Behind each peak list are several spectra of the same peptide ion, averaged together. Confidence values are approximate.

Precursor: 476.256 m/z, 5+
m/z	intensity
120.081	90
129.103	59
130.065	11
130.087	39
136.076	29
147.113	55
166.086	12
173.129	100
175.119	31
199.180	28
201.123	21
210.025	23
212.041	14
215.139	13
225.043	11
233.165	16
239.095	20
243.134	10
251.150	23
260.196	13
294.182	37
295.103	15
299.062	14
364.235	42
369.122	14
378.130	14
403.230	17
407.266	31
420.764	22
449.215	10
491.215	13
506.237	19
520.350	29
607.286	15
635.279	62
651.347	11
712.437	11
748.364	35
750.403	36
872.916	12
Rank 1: RYEGEIIQSDRPGENILLFK (prob. 0.99)
PTMs: none
Molecular formula: C106H169N29O33
Organism: Escherichia coli
Peak assignments:
120.081 → immonium F
129.103 → y1-H2O
130.087 → y1-NH3
136.076 → immonium Y
147.113 → y1
215.139 → internal EI-CO
243.134 → internal EI
294.182 → y2
407.266 → y3
449.215 → b3
506.237 → b4
520.350 → y4
607.286 → a5
635.279 → b5
748.364 → b6
750.403 → y13-NH3++
872.916 → b15++

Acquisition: Taxonomy: Escherichia coli. Acquired with HCD fragmentation.